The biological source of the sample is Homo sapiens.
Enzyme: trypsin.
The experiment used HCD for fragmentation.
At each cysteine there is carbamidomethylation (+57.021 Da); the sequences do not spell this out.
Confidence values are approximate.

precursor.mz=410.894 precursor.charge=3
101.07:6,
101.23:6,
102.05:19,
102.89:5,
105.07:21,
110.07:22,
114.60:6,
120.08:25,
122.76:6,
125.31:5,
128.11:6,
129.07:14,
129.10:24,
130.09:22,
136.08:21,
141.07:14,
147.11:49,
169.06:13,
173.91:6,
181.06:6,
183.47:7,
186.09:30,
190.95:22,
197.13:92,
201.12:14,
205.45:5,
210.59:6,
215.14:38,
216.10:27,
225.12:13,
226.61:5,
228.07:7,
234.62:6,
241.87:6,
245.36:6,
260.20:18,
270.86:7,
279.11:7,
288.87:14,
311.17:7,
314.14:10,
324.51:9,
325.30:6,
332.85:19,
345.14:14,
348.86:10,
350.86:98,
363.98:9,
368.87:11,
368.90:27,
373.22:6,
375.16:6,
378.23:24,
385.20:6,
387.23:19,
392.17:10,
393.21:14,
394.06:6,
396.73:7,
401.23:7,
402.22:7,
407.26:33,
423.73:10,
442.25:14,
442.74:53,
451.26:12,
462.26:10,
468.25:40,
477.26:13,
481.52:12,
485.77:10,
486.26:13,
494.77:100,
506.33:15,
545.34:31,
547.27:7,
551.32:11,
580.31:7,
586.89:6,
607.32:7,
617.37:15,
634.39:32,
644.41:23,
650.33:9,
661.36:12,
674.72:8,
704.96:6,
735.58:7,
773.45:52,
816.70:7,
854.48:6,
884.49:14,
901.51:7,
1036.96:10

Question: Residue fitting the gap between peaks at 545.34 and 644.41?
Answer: Subtraction gives 99.07, which matches the residue mass of valine (V) (99.07).

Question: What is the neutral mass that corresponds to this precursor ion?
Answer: In daltons, 1229.660, from (m/z − 1.00728) × 3.

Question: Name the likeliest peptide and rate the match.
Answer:
1. ELSQEVERLK (near certain, 99%)

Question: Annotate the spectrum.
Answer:
y1	147.11
y2	260.20
y4	545.34
y5	644.41
y6	773.45
y6²⁺	387.23
y7	901.51
y7²⁺	451.26
y8²⁺	494.77
y9²⁺	551.32
y1-H2O	129.10
y1-NH3	130.09
y6-H2O²⁺	378.23
y7-NH3	884.49
y7-H2O²⁺	442.25
y7-NH3²⁺	442.74
y8-H2O²⁺	485.77
y8-NH3²⁺	486.26
b2-H2O	225.12
a1	102.05
a2	215.14
int. SQE	345.14
imm Q	101.07

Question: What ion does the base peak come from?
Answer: The peak at m/z 494.77 belongs to y8²⁺, i.e. the last 8 residues (SQEVERLK), charge 2+.

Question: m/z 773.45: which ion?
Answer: The ion y6 gives the peak at m/z 773.45; it corresponds to the last 6 residues (EVERLK), charge 1+.